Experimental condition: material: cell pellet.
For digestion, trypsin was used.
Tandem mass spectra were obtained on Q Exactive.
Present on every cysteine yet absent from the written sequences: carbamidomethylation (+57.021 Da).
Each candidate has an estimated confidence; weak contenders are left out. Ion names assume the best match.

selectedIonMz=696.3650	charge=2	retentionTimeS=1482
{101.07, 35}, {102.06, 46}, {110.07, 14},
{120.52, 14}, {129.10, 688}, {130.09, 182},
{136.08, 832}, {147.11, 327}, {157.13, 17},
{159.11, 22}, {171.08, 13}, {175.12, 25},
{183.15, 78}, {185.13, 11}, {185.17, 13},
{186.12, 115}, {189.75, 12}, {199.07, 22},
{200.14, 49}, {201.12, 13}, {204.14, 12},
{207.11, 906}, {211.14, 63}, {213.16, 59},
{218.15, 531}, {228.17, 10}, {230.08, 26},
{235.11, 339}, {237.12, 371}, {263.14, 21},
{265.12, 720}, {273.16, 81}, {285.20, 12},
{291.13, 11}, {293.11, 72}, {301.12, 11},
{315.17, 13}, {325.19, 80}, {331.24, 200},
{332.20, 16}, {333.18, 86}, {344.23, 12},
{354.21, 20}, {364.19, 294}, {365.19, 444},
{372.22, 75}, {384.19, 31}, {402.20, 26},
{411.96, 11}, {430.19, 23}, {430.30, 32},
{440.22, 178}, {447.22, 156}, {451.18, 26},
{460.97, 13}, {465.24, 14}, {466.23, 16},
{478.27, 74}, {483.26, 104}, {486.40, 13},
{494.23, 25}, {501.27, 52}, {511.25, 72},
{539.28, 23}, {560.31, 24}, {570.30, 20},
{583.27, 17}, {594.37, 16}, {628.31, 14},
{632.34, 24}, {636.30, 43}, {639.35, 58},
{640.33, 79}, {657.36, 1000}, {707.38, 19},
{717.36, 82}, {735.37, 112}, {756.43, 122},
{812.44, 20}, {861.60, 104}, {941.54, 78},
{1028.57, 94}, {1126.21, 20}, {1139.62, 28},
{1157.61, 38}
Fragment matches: 102.06: Imm-E | 129.10: y1-18 | 130.09: y1-17 | 136.08: Imm-Y | 147.11: y1 | 183.15: int. PL-28 | 186.12: int. GK | 200.14: y2-18 | 201.12: y2-17 | 207.11: a2 | 211.14: int. PL | 218.15: y2 | 228.17: int. KV | 230.08: int. ND | 235.11: b2 | 265.12: int. YE-28 | 273.16: int. SGK | 293.11: int. YE | 301.12: int. NDA | 315.17: y3-18 | 325.19: int. PLN | 333.18: y3 | 372.22: int. SGKV | 402.20: int. ESGK | 430.19: y4-17 | 440.22: int. PLND | 447.22: y4 | 451.18: b4 | 511.25: int. PLNDA | 560.31: y5 | 570.30: y11-18^2+ | 636.30: b6 | 639.35: y6-18 | 640.33: y6-17 | 657.36: y6 | 717.36: b7-18 | 735.37: b7 | 756.43: y7 | 941.54: y9 | 1028.57: y10 | 1139.62: y11-18 | 1157.61: y11
Proposed sequence: AYESGKVPLNDAK
Conf.: almost certain, 99%
Other possibilities: none close
Formula: C61H98N16O21
Share of listed intensity explained: 77%
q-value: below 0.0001
Protein match: Probable sugar-binding periplasmic protein (HMPREF9195_00152, A0AA87NSF0)
Location: 215-227
Precursor neutral mass: 1390.715 Da